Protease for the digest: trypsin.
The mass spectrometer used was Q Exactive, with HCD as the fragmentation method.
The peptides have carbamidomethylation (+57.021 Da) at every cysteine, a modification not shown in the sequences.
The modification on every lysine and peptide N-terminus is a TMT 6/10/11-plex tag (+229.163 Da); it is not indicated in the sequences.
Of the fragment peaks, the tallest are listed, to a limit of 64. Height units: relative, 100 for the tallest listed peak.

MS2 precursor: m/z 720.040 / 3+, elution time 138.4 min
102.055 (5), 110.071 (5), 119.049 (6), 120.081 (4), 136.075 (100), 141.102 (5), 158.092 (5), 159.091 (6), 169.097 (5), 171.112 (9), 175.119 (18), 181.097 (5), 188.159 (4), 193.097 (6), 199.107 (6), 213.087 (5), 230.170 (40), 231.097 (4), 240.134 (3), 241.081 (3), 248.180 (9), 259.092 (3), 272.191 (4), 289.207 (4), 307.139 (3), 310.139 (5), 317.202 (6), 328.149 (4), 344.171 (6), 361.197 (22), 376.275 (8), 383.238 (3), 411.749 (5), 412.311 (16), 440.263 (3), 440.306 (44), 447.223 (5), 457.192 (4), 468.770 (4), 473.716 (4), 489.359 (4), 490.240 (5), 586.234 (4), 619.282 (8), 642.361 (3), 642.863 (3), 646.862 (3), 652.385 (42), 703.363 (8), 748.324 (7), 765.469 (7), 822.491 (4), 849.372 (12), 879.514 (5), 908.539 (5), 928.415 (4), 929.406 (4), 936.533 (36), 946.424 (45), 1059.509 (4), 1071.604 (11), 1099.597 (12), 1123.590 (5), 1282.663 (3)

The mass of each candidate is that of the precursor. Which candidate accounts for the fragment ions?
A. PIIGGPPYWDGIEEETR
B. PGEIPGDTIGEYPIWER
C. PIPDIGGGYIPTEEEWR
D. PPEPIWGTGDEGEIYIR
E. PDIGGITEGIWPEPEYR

Selected: C, PIPDIGGGYIPTEEEWR.

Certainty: confident, 99%
Fragment annotation:
136.075,imm(Y)
946.424,y7+
440.306,b2+
652.385,b4+
230.170,tag ion
936.533,b8+
361.197,y2+
175.119,y1+
412.311,a2+
849.372,y6+
1099.597,b9+
1071.604,a9+
171.112,int(IG)
619.282,y4+
765.469,b5+
748.324,y5+
199.107,int(PT)
159.091,imm(W)
344.171,y2-NH3+
490.240,y3+
879.514,b7+
158.092,y1-NH3+
181.097,int(PT-H2O)
908.539,a8+
213.087,int(PD)
310.139,int(PTE-H2O)
102.055,imm(E)
457.192,int(PTEE)
586.234,int(PTEEE)
929.406,y7-NH3+
822.491,b6+
328.149,int(PTE)
231.097,int(TE)
928.415,y7-H2O+
1059.509,y8+
473.716,y7++
259.092,int(EE)
241.081,int(EE-H2O)